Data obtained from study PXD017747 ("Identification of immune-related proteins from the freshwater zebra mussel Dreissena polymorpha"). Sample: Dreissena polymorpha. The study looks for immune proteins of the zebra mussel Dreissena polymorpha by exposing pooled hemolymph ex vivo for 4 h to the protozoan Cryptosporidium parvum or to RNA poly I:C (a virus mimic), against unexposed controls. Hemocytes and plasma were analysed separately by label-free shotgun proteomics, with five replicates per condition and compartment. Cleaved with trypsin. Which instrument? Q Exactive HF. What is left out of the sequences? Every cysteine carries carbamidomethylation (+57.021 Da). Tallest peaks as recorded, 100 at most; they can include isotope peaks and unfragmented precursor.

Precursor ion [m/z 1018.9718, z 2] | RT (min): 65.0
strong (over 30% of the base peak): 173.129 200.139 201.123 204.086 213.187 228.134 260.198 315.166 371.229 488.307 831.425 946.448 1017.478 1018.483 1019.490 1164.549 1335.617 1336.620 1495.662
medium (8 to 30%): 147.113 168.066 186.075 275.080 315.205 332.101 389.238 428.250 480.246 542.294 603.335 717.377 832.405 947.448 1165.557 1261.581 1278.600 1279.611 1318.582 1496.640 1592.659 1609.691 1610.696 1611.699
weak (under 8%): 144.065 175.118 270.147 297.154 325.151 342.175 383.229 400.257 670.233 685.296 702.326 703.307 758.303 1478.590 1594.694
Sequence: SLNLNCGNFADNNDVELK 0.99
PTMs: only the fixed ones
Formula: C84H133N25O32S
Mass error: +1.0 ppm
Matched intensity: 71%
Protein: Reelin (DPMN_004902, A0A9D4RW06)
Residues the ladder does not order: S1-L2, F9-A10
Explained peaks:
147.11: y1 +K
260.20: y2 +L
389.24: y3 +E
488.31: y4 +V
603.34: y5 +D
717.38: y6 +N
831.43: y7 +N
946.45: y8 +D
1164.55: y10 +FA
1278.60: y11 +N
1335.62: y12 +G
1609.69: y14 +NC
201.12: b2 +SL
315.17: b3 +N
428.25: b4 +L
542.29: b5 +N
702.33: b6 +C
371.23: y3-H2O
1318.58: y12-NH3
1592.66: y14-NH3
297.15: b3-H2O
685.30: b6-NH3
173.13: a2
400.26: a4
200.14: int LN-CO
228.13: int LN
275.08: int NC
332.10: int NCG
342.18: int NLN
947.45: y8 isotope
1165.56: y10 isotope
1279.61: y11 isotope
1336.62: y12 isotope
1610.70: y14 isotope
1611.70: y14 2nd isotope